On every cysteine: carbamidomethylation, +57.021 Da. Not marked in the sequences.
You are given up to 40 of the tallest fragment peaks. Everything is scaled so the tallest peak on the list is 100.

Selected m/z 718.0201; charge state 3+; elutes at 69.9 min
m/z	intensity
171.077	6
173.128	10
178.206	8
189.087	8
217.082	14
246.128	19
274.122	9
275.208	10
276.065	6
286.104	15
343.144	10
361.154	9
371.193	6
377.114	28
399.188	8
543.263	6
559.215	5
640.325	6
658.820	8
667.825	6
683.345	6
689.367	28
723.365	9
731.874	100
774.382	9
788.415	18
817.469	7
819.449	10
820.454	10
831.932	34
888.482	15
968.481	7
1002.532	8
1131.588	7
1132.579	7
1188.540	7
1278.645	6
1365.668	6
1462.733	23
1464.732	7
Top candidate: TDCLSLPSFENAKPMGEKK
P(correct): 99%
Modified residues: only the fixed ones; Error: +2.1 ppm; Bonds covered: 12 of 18; Measured neutral mass: 2151.038 Da; Order taken from the database: T1-D2, N11-A12, P14-E17
Matched peaks:
171.077	6	n/a
173.128	10	n/a
178.206	8	n/a
189.087	8	a2
217.082	14	b2
246.128	19	int(CL-CO)
274.122	9	int(CL)
275.208	10	y2
276.065	6	int(DC)
286.104	15	n/a
343.144	10	int(CLS-H2O)
361.154	9	int(CLS)
371.193	6	n/a
377.114	28	b3
399.188	8	n/a
543.263	6	int(PMGEK)
559.215	5	b5-H2O
640.325	6	n/a
658.820	8	n/a
667.825	6	n/a
683.345	6	y12^2
689.367	28	y6
723.365	9	y13-NH3^2
731.874	100	y13^2
774.382	9	n/a
788.415	18	y14^2
817.469	7	y7
819.449	10	n/a
820.454	10	n/a
831.932	34	y15^2
888.482	15	n/a
968.481	7	y17^2
1002.532	8	y9
1131.588	7	y10
1132.579	7	n/a
1188.540	7	n/a
1278.645	6	y11
1365.668	6	y12
1462.733	23	y13
1464.732	7	n/a

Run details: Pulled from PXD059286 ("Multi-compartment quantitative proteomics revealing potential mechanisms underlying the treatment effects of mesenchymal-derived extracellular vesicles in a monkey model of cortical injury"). Sample: Macaca mulatta. Sample details: material: depleted plasma; health: cortical injury of primary motor cortex; time: 14 days after injury (before second infusion). Cleaved with trypsin. The spectra come from Orbitrap Fusion Lumos, and fragmentation was by HCD.